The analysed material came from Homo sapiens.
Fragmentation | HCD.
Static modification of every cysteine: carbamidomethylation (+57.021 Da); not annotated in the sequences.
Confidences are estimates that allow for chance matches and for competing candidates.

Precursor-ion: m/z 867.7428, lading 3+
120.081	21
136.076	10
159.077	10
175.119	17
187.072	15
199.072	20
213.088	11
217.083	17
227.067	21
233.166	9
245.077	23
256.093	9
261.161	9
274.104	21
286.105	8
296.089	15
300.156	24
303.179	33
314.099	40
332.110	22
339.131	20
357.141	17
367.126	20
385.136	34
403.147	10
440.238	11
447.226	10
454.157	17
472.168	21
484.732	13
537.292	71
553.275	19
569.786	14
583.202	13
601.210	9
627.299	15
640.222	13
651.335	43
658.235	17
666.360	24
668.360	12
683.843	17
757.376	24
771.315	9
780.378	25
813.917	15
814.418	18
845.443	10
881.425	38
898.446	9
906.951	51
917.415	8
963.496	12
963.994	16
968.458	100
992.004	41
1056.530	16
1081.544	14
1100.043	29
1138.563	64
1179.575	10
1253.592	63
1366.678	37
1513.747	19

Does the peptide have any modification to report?
No reportable modification.

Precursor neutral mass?
2600.207 Da, found by subtracting 1.00728 from the m/z and multiplying the difference by 3.

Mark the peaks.
175.119	y1 +R
303.179	y3 +GA
440.238	y4 +H
537.292	y5 +P
651.335	y6 +N
780.378	y7 +E
881.425	y8 +T
968.458	y9 +S
484.732	y9 2+
1081.544	y10 +L
1138.563	y11 +G
569.786	y11 2+
1253.592	y12 +D
627.299	y12 2+
1366.678	y13 +L
683.843	y13 2+
1513.747	y14 +F
757.376	y14 2+
813.917	y15 2+ +L
906.951	y17 2+ +GE
963.496	y18 2+ +L
992.004	y19 2+ +G
1056.530	y20 2+ +E
1100.043	y21 2+ +S
245.077	b2 +ED
332.110	b3 +S
403.147	b4 +A
898.446	y17-NH3 2+
227.067	b2-H2O
314.099	b3-H2O
385.136	b4-H2O
472.168	b5-H2O
601.210	b6-H2O
658.235	b7-H2O
771.315	b8-H2O
217.083	a2
159.077	int SA
187.072	int EG
233.166	int LF-CO
256.093	int DSA-H2O
261.161	int LF
274.104	int DSA
300.156	int EGL
447.226	int GELF
120.081	Imm-F
814.418	y15 2+ isotope
963.994	y18 2+ isotope

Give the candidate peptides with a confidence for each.
EDSASEGLGELFLDGLSTENPHGAR
Estimated confidence: secure

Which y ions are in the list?
y1, y3, y4, y5, y6, y7, y8, y9, y10, y11, y12, y13, y14, y15, y17, y18, y19, y20 and y21.